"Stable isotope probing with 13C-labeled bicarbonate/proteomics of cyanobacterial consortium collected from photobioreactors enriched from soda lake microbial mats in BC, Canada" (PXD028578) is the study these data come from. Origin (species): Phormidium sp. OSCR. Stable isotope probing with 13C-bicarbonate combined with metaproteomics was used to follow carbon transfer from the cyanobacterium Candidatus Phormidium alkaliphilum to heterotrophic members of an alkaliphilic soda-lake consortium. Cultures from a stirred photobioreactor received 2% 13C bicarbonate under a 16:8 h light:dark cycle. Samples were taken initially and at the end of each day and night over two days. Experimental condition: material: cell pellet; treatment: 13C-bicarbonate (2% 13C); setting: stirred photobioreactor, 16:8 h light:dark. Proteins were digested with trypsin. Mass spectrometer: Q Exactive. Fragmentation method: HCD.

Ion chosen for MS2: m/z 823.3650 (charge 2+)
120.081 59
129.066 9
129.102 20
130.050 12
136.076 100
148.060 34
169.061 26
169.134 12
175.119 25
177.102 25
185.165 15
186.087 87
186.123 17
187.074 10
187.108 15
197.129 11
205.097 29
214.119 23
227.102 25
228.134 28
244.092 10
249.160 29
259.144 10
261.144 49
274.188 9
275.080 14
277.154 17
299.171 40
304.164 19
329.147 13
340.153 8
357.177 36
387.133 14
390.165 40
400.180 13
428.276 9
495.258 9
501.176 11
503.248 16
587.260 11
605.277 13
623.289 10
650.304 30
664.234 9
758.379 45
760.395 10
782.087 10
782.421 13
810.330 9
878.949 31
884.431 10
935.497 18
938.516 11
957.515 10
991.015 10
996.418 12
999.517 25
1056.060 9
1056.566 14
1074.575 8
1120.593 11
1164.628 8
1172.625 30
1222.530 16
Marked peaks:
* 148.060 = y1 +E
* 261.144 = y2 +I
* 650.304 = y5 +PEY
* 810.330 = y6 +C[Carbamidomethyl]
* 205.097 = b2 +GF
* 304.164 = b3 +V
* 623.289 = b6 +STM
* 996.418 = b9 +VNC[Carbamidomethyl]
* 1222.530 = b11 +PE
* 130.050 = y1-H2O
* 605.277 = b6-H2O
* 177.102 = a2
* 387.133 = int. C[Carbamidomethyl]PE
* 390.165 = int. PEY
* 501.176 = int. NC[Carbamidomethyl]PE
* 503.248 = int. PEYI
* 120.081 = imm. F
* 136.076 = imm. Y
Sequence: GFVSTMVNC[Carbamidomethyl]PEYIE
Conf.: 99%
Modified residues: carbamidomethylation on C9 | Molecular formula: C72H108N16O24S2 | Theoretical neutral mass: 1644.7164 Da | Precursor mass error: -0.6 ppm | Backbone bonds with an ion: 8 of 13 | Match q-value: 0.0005 | Neutral mass: 1644.715 Da | Cleavage: one end was not made by the enzyme | Stretches of unproven order: G1-F2, S4-M6, V7-N8, P10-E11